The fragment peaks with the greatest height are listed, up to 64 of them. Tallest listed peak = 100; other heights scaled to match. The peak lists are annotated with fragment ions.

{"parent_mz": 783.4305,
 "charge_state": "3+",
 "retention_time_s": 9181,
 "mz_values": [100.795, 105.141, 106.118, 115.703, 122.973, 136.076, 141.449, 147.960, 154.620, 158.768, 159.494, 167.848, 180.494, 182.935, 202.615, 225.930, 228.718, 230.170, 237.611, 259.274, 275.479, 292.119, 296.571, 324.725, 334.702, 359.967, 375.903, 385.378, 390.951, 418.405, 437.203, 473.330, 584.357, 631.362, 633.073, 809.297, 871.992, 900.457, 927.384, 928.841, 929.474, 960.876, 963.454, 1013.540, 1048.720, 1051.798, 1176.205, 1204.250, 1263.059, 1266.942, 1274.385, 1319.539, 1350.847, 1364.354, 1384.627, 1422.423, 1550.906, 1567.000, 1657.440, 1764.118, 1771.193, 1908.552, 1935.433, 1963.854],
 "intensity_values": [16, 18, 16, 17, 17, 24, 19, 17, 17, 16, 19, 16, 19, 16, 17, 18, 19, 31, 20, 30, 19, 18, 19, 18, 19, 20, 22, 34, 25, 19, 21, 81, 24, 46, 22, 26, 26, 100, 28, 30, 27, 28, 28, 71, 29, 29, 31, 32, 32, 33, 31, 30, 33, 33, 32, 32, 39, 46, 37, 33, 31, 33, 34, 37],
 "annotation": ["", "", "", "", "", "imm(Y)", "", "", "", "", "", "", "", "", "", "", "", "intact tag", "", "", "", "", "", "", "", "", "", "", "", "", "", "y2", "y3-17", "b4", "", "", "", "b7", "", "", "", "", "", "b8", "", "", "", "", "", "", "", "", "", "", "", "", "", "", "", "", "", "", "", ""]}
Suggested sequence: (tmt)-AQTTPDGIYTEIVEQPK(tmt)
Conf.: probable, 90%
PTMs: a TMT 6/10/11-plex tag on the N-terminus and a TMT 6/10/11-plex tag on K17 | Formula: C99[13C]8H172N22[15N]2O34 | Calculated mass: 2347.2677 Da | Precursor mass error: +0.8 ppm | Cleavages seen: 4 of 16 | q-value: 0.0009 | Residues whose order the peaks leave open: A1-T4, P5-G7, Y9-Q15, P16-K17

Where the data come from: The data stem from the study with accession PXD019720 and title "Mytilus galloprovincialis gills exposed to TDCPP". Species sampled: Mytilus galloprovincialis. Sample conditions: run type: fraction series; material: gills; mixed conditions: control, solvent control (acetone) and TDCPP 10 µg/L at 7 and 28 days; extract: high pH reversed-phase peptide fraction; fraction: fraction 3. Protein digestion was performed with trypsin. The instrument in this experiment was LTQ Orbitrap Elite.